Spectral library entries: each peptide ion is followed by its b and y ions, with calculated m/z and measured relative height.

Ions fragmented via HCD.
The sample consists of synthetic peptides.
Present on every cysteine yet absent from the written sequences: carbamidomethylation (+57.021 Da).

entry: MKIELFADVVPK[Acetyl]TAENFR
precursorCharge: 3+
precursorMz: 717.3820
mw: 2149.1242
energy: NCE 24
peak_mz, Relative intensity, Ion
436.230, 1, y3
474.747, 6, b8²⁺
502.269, 1, b4
502.762, 100, y8²⁺
524.281, 6, b9²⁺
552.296, 6, y9²⁺
565.273, 2, y4
573.815, 2, b10²⁺
615.353, 1, b5
636.310, 3, y5
737.358, 8, y6
762.422, 2, b6
833.459, 2, b7
907.463, 2, y7
948.486, 12, b8
1004.516, 62, y8
1047.554, 28, b9
1103.584, 2, y9
1146.623, 25, b10

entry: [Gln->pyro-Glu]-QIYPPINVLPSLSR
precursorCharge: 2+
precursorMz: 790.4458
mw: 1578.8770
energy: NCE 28
peak_mz, Relative intensity, Ion
262.151, 2, y2
388.187, 1, b3
485.239, 4, b4
548.330, 2, y10²⁺
559.320, 18, y5
596.856, 100, y11²⁺
672.404, 11, y6
678.388, 8, y12²⁺
695.376, 2, b6
771.472, 3, y7
885.515, 15, y8
908.488, 6, b8
1095.652, 9, y10
1192.705, 4, y11

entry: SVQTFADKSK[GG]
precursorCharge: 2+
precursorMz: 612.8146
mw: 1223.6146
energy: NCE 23
peak_mz, Relative intensity, Ion
187.108, 28, b2
315.166, 36, b3
416.214, 20, b4
476.283, 9, y3
519.764, 96, y8²⁺
563.282, 7, b5
591.310, 29, y4
662.347, 57, y5
809.415, 52, y6
910.463, 100, y7
1038.521, 42, y8

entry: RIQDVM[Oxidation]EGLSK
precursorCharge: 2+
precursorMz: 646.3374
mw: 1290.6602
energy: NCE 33
peak_mz, Relative intensity, Ion
147.113, 51, y1
234.145, 100, y2
306.677, 6, b5²⁺
347.229, 10, y3
380.195, 16, b6²⁺
398.251, 12, b3
404.250, 20, y4
444.716, 10, b7²⁺
473.227, 12, b8²⁺
513.278, 59, b4
533.293, 8, y5
612.346, 45, b5
680.328, 4, y6
759.382, 20, b6
779.397, 6, y7
888.424, 14, b7
945.446, 51, b8
1058.530, 22, b9
1145.562, 14, b10

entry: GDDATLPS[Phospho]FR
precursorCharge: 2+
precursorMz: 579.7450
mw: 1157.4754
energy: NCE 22
peak_mz, Relative intensity, Ion
173.056, 9, b2
175.119, 8, y1
288.083, 26, b3
322.187, 5, y2
359.120, 21, b4
460.167, 25, b5
489.186, 7, y3
551.234, 33, y9²⁺
573.251, 35, b6
586.238, 100, y4
699.323, 46, y5
800.370, 55, y6
871.407, 10, y7
986.434, 6, y8

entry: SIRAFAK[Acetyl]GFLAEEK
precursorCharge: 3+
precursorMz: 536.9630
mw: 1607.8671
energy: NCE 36
peak_mz, Relative intensity, Ion
147.113, 26, y1
201.123, 13, b2
276.155, 52, y2
357.224, 18, b3
405.198, 23, y3
428.262, 12, b4
437.251, 4, b8²⁺
476.235, 85, y4
575.330, 32, b5
589.319, 75, y5
646.367, 42, b6
736.388, 20, y6
793.409, 100, y7
816.473, 21, b7
873.494, 55, b8
963.515, 5, y8
1020.562, 18, b9

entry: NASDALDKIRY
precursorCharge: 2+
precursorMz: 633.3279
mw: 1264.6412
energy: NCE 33
peak_mz, Relative intensity, Ion
182.081, 3, y1
186.087, 59, b2
273.119, 7, b3
338.182, 17, y2
388.146, 12, b4
439.758, 19, y7²⁺
451.266, 17, y3
459.183, 8, b5
497.272, 8, y8²⁺
540.788, 59, y9²⁺
542.791, 10, b10²⁺
572.267, 5, b6
576.306, 37, y10²⁺
579.361, 41, y4
687.294, 5, b7
694.388, 54, y5
807.472, 47, y6
878.509, 46, y7
993.536, 51, y8
1080.568, 100, y9
1151.605, 5, y10

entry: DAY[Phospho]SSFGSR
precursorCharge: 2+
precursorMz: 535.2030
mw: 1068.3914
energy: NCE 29
peak_mz, Relative intensity, Ion
175.119, 5, y1
187.071, 27, b2
262.151, 5, y2
319.172, 32, y3
430.101, 24, b3
466.241, 28, y4
477.689, 14, y8²⁺
517.133, 5, b4
553.273, 42, y5
640.305, 100, y6
883.335, 91, y7

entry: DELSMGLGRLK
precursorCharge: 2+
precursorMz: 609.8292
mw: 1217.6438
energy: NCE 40
peak_mz, Relative intensity, Ion
147.113, 14, y1
245.077, 100, b2
260.197, 5, y2
322.216, 1, y6²⁺
358.161, 14, b3
387.736, 4, y7²⁺
416.298, 4, y3
431.252, 3, y8²⁺
445.193, 7, b4
473.319, 18, y4
487.794, 2, y9²⁺
586.404, 9, y5
643.425, 59, y6
774.465, 34, y7
861.497, 66, y8
959.461, 2, b9
974.582, 12, y9